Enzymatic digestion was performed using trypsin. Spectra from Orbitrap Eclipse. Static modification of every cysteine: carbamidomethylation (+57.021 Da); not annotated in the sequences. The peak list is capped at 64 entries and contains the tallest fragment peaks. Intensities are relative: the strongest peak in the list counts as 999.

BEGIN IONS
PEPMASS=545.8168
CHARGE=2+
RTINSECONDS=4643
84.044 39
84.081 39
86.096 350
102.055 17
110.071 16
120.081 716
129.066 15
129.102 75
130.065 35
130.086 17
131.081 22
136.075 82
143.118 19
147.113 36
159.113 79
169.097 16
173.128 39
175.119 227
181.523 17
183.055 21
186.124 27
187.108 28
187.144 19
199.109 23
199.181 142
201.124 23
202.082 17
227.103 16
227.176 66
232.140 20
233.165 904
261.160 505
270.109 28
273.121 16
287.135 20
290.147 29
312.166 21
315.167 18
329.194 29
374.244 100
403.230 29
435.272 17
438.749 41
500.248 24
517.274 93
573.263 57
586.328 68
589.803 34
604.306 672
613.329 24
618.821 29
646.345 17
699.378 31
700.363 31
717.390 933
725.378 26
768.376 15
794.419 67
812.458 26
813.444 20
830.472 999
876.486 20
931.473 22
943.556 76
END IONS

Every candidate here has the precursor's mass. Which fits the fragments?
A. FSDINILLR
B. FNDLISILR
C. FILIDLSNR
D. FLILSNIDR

Choice D (FLILSNIDR).

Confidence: confident, 99%
Labelled peaks: 86.096 = immonium L/I, 120.081 = immonium F, 173.128 = int LS-CO, 175.119 = y1, 199.181 = int LI-CO, 201.124 = int LS, 202.082 = int SN, 227.176 = int LI, 233.165 = a2, 261.160 = b2, 273.121 = y2-NH3, 290.147 = y2, 315.167 = int LSN, 374.244 = b3, 403.230 = y3, 500.248 = y4-NH3, 517.274 = y4, 604.306 = y5, 699.378 = y6-H2O, 700.363 = y6-NH3, 717.390 = y6, 812.458 = y7-H2O, 813.444 = y7-NH3, 830.472 = y7, 943.556 = y8